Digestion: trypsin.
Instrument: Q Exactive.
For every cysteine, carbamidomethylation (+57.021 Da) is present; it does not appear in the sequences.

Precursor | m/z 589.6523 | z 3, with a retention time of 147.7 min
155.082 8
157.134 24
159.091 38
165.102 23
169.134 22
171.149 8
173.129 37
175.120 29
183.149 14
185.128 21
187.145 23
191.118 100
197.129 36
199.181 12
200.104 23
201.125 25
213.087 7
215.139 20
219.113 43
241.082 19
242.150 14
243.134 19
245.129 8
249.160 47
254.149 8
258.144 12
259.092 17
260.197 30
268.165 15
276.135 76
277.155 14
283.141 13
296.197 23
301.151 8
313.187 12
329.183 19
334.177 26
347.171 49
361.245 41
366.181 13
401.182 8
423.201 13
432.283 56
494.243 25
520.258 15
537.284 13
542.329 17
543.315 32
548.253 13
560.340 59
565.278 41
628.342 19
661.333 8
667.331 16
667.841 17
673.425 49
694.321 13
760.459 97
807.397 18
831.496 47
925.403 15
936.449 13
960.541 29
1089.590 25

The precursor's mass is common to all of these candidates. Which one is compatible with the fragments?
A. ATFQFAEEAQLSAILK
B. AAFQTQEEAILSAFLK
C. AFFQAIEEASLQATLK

Option C, AFFQAIEEASLQATLK. Matched b and y fragment ions: 2 for A, 1 for B and 14 for C.

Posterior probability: 99%
Fragment assignments: 260.20 = y_2 +LK | 361.25 = y_3 +T | 432.28 = y_4 +A | 560.34 = y_5 +Q | 673.43 = y_6 +L | 760.46 = y_7 +S | 831.50 = y_8 +A | 960.54 = y_9 +E | 1089.59 = y_10 +E | 219.11 = b_2 +AF | 366.18 = b_3 +F | 494.24 = b_4 +Q | 565.28 = b_5 +A | 936.45 = b_8 +IEE | 542.33 = y_5-H2O | 543.32 = y_5-NH3 | 548.25 = b_5-NH3 | 661.33 = b_6-NH3 | 191.12 = a_2 | 537.28 = a_5 | 157.13 = AI-CO internal | 173.13 = SL-CO internal | 185.13 = AI internal | 187.15 = TL-CO internal | 197.13 = TL-H2O internal | 200.10 = QA internal | 201.13 = SL internal | 215.14 = TL internal | 241.08 = EE-H2O internal | 242.15 = LQ internal | 243.13 = IE internal | 259.09 = EE internal | 276.14 = FQ internal | 283.14 = QAT-H2O internal | 301.15 = QAT internal | 313.19 = QAI internal | 329.18 = SLQ internal | 347.17 = FQA internal | 423.20 = FFQ internal